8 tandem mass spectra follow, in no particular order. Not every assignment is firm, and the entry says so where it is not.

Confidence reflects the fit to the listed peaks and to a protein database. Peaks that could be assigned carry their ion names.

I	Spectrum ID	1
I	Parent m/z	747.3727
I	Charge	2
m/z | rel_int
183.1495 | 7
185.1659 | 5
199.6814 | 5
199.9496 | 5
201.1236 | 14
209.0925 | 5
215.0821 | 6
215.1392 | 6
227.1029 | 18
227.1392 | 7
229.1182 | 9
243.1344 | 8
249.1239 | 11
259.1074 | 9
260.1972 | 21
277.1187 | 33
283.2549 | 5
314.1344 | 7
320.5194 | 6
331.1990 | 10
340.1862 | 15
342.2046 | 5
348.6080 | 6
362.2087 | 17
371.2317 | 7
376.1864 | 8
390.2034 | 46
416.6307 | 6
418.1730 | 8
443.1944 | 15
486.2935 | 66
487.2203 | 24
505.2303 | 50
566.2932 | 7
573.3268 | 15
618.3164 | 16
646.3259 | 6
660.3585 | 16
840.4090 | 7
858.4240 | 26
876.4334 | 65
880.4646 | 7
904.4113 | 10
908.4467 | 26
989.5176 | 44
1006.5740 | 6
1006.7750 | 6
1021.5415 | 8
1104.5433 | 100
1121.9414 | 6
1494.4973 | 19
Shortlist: no confident match

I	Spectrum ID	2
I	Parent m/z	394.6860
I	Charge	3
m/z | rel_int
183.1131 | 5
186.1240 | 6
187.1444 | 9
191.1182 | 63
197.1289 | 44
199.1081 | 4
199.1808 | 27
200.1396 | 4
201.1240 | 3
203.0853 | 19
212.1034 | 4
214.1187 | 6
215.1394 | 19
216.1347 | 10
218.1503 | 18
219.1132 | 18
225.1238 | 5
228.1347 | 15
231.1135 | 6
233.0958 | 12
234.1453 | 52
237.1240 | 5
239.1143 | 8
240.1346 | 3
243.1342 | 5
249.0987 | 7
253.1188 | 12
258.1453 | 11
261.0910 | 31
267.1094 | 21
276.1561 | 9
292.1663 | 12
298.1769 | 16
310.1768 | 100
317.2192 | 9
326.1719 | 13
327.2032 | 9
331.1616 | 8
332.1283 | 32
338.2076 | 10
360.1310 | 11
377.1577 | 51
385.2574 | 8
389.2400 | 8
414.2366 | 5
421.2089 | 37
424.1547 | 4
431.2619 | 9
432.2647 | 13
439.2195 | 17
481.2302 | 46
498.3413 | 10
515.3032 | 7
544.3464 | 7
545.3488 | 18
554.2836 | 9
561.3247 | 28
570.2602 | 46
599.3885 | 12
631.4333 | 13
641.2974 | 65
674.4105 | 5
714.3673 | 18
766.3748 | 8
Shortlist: no peptide assigned

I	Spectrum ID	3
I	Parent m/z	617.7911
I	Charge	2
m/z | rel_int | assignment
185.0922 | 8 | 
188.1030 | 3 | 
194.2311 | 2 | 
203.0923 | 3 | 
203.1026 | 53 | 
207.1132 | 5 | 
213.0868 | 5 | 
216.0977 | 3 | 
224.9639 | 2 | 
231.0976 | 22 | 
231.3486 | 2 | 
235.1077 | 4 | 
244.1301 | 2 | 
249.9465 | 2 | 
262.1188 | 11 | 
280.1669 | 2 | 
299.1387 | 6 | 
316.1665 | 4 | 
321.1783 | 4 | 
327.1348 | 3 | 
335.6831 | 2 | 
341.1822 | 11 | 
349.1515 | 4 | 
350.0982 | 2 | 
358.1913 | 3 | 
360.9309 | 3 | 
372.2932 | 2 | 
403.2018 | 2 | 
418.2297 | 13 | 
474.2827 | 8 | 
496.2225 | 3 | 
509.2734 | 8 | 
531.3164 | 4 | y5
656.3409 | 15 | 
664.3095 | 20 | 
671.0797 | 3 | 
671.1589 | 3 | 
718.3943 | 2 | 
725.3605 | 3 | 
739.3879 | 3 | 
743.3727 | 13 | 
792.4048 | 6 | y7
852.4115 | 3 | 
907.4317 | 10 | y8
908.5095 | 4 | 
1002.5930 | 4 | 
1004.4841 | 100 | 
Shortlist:
1. VNNDM[+15.9949]NDVLGK - low

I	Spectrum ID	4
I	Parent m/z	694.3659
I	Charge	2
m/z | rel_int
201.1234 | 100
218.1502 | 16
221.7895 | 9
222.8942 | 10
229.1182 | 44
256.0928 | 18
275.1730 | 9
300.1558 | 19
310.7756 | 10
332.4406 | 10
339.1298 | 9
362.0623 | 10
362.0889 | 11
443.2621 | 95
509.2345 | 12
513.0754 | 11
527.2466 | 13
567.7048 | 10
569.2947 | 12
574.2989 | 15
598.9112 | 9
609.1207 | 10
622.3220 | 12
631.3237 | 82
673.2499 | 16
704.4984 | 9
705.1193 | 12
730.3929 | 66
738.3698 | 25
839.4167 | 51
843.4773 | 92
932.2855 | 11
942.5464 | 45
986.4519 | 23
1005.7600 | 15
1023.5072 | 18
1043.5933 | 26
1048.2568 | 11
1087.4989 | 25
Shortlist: unassigned

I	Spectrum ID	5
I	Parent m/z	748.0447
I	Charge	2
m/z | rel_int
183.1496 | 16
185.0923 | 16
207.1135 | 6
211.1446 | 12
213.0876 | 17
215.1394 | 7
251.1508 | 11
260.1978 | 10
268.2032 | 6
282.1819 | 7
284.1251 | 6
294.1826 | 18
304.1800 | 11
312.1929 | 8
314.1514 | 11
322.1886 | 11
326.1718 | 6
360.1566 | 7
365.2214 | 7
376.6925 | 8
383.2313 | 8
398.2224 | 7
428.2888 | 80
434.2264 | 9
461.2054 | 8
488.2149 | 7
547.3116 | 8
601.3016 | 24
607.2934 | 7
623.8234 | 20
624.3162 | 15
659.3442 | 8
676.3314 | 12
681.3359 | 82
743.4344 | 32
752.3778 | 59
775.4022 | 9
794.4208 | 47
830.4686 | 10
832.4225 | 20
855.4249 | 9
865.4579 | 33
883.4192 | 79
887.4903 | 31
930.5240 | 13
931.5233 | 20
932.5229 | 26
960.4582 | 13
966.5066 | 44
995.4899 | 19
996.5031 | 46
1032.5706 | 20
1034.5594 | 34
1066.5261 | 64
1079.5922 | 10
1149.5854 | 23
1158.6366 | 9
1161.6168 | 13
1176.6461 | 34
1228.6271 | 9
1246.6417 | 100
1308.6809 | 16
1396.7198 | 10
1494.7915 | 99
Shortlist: not identified

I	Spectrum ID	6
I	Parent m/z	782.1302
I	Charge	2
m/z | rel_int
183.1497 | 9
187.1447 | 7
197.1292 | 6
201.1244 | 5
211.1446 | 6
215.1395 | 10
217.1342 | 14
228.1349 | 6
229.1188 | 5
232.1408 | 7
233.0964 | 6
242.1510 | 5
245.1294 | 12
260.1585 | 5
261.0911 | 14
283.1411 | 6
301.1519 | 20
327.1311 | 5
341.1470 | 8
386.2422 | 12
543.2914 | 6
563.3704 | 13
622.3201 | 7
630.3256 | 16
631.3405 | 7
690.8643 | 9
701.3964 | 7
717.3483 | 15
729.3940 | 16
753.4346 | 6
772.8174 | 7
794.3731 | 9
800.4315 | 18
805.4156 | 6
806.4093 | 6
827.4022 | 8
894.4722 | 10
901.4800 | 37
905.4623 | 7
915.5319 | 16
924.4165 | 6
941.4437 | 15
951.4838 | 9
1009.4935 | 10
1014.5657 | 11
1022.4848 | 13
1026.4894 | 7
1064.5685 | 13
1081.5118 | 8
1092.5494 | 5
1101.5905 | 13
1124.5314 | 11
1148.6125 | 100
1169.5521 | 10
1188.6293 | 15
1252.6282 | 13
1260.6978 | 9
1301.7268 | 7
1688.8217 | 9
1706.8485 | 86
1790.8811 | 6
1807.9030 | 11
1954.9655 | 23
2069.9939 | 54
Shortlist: unidentified

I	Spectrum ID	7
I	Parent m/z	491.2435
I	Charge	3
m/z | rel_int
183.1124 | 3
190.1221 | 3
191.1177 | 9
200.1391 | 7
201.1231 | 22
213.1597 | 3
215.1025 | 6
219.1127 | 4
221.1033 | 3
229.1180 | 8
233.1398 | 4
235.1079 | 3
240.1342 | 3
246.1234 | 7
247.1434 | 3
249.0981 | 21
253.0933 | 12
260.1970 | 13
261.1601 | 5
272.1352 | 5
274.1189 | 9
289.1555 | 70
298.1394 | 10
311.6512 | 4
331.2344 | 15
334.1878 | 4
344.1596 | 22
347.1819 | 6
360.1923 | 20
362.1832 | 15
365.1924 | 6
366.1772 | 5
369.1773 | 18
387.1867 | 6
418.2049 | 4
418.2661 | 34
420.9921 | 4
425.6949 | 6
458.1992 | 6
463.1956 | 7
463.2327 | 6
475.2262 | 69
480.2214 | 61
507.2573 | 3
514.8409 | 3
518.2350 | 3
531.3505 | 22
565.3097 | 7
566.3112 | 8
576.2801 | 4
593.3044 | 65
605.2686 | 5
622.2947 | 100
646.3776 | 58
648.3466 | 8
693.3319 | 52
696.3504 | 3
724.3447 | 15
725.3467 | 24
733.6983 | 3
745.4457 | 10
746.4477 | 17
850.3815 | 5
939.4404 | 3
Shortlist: unassigned

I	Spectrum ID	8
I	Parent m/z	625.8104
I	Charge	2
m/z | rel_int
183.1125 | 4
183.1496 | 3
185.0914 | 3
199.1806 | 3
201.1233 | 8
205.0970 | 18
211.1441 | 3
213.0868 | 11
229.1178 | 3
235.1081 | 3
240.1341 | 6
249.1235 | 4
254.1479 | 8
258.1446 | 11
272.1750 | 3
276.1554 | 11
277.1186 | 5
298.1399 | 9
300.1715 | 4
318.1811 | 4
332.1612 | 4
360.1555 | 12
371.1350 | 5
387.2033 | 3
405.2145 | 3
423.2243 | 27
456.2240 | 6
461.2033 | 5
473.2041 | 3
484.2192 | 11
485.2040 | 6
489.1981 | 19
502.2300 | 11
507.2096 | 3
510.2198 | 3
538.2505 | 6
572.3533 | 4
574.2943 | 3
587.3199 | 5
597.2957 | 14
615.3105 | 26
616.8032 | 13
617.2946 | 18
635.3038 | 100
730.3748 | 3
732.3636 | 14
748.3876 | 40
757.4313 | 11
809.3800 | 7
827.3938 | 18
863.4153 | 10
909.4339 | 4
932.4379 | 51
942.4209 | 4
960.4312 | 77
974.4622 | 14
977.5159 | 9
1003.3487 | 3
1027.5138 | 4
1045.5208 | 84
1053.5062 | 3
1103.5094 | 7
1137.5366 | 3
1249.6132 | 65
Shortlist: no peptide assigned

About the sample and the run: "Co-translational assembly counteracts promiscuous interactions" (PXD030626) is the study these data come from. Organism: Saccharomyces cerevisiae. The study asks whether structural motifs in yeast nucleoporins drive co-translational assembly of nuclear pore subcomplexes. Quantitative mass spectrometry of StrepII-tagged Nsp1 pull-downs compared complex composition between Nup57 wild-type and Nup57 mutant strains (alpha-beta domain deletion and CCS1 chimeras with Nup82). The protein sample was treated with trypsin for digestion. Acquired on Orbitrap Fusion Lumos. The peak lists were processed by MaxQuant, which moves fragments of known charge to their 1+ m/z.